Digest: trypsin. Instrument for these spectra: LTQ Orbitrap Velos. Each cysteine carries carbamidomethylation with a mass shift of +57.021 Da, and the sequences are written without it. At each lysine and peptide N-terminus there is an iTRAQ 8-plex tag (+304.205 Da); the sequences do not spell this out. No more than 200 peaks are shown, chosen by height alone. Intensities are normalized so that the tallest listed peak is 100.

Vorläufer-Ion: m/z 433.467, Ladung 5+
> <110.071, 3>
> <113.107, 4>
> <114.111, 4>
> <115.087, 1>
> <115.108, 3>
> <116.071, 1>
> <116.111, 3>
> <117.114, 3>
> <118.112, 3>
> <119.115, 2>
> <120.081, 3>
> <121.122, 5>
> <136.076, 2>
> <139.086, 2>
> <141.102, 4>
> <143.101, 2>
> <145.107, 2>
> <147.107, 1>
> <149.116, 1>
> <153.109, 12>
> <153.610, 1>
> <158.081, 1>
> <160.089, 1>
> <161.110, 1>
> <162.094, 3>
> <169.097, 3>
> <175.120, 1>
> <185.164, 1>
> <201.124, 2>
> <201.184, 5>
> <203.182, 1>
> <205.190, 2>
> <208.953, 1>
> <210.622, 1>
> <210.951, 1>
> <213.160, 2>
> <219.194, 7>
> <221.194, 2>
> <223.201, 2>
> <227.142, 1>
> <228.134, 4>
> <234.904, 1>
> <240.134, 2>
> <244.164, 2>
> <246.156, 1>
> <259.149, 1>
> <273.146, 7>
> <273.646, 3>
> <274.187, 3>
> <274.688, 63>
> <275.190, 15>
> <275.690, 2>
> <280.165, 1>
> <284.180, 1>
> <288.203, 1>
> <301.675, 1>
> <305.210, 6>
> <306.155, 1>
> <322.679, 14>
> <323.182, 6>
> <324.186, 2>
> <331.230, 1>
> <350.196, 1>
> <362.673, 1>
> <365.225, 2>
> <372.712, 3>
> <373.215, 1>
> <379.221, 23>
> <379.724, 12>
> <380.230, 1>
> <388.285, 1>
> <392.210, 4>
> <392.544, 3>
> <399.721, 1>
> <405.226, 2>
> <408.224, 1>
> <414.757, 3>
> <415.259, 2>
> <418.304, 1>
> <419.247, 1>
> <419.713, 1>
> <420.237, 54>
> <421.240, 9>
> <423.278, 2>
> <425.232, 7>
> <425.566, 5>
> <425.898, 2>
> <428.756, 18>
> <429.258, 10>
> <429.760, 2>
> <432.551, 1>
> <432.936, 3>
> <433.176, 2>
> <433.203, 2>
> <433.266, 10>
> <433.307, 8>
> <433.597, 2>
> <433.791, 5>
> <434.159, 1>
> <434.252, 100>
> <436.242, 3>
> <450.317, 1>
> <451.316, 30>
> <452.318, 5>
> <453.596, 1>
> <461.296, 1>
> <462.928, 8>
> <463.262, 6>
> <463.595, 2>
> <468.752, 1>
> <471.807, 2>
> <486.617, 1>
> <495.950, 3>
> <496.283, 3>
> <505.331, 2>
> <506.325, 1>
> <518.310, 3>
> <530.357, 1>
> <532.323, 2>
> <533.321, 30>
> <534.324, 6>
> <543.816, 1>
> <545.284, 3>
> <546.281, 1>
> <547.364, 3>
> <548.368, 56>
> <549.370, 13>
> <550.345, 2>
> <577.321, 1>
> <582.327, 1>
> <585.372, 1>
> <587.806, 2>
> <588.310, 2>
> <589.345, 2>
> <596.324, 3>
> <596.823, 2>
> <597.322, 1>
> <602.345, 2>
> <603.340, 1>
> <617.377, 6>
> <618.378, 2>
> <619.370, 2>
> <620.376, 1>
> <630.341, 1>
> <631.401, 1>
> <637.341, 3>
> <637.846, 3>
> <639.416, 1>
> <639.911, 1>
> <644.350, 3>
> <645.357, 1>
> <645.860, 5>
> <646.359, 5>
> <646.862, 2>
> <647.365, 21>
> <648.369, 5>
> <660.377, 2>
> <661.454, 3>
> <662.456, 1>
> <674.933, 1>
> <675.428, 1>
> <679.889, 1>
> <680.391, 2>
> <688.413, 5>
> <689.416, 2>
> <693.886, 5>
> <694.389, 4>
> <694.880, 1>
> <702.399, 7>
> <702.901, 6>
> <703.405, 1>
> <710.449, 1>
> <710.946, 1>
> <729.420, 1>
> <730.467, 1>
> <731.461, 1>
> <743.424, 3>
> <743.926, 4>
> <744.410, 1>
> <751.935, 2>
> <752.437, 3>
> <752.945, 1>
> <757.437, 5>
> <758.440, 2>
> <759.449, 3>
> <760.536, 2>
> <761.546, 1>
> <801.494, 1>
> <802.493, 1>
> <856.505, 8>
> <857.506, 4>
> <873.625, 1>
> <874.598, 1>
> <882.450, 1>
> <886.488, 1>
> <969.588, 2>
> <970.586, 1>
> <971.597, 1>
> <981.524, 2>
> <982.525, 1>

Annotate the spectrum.
ion	m/z
y1	451.316
y2	548.368
y2++	274.688
y3	661.454
y3++	331.230
y9++	639.416
y10++	674.933
y11++	710.449
y12+++	506.325
b1	420.237
b2	533.321
b3	647.365
b4	744.410
b6	886.488
b9++	596.324
b10++	645.860
b11++	702.399
b12++	751.935
y1-H2O	433.307
y2-H2O	530.357
b3-NH3	630.341
b9-NH3++	587.806
b10-NH3++	637.341
b11-NH3++	693.886
b12-NH3++	743.424
a2	505.331
a3	619.370
PA-CO internal	141.102
PA internal	169.097
VL-CO internal	185.164
VL internal	213.160
IN internal	228.134
PAA internal	240.134
PAH internal	306.155
PAHV internal	405.226
PAAPA internal	408.224
PAHVL internal	518.310
PAAPAH internal	545.284
PAHVLV internal	617.377
immonium H	110.071
intact tag	305.210
tag reporter	113.107
tag reporter	114.111
tag reporter	115.108
tag reporter	116.111
tag reporter	117.114
tag reporter	118.112
tag reporter	119.115
tag reporter	121.122
y2++ iso1	275.190
y2++ iso2	275.690
b1 iso1	421.240
y1 iso1	452.318
b2 iso1	534.324
y2 iso1	549.370
b9-NH3++ iso1	588.310
b9++ iso1	596.823
b9++ iso2	597.322
PAHVLV internal iso1	618.378
a3 iso1	620.376
b10-NH3++ iso1	637.846
b10++ iso1	646.359
b10++ iso2	646.862
b3 iso1	648.369
y3 iso1	662.456
b11-NH3++ iso1	694.389
b11++ iso1	702.901
b11++ iso2	703.405
b12-NH3++ iso1	743.926
b12++ iso1	752.437
b12++ iso2	752.945

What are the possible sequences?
{"DINPAAPAHVLVIPK": 0.99}

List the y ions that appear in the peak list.
y1, y2, y3, y9, y10, y11 and y12.

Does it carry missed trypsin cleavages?
The peptide contains none.

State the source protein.
HIT domain-containing protein (PTTT1_LOCUS40419, A0A8J9SCT8), residues 90 to 104.